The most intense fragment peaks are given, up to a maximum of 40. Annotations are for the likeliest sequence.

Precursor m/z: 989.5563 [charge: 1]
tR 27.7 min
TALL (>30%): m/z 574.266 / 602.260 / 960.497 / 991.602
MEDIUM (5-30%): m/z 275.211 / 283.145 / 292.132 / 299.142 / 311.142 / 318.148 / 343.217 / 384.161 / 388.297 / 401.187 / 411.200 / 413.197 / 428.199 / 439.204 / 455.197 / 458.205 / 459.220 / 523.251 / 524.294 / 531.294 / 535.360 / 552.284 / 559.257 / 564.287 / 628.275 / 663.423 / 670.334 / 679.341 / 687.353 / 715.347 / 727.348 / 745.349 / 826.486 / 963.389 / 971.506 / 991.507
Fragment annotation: {"275.211": "y2", "388.297": "y3", "535.360": "y4", "663.423": "y6", "826.486": "y7", "384.161": "b3", "455.197": "b4", "602.260": "b5", "715.347": "b6", "299.142": "a2", "574.266": "a5", "687.353": "a6", "292.132": "int(YGA)", "439.204": "int(YGAF)"}
Peptide candidates:
- YYGAFIKK: 99%
Molecular formula: C50H72N10O11
Calculated monoisotopic mass: 988.5382 Da
Error: +10.9 ppm
Observed mass: 988.549 Da

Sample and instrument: The biological source of the sample is Homo sapiens. The sample: material: pancreatic islets; clinical group: non-diabetic donor; treatment: none (untreated); extract: HLA class I-bound peptides (W6/32 immunoprecipitation). The analysis was done without digesting the sample with a protease. Instrument of acquisition: timsTOF SCP.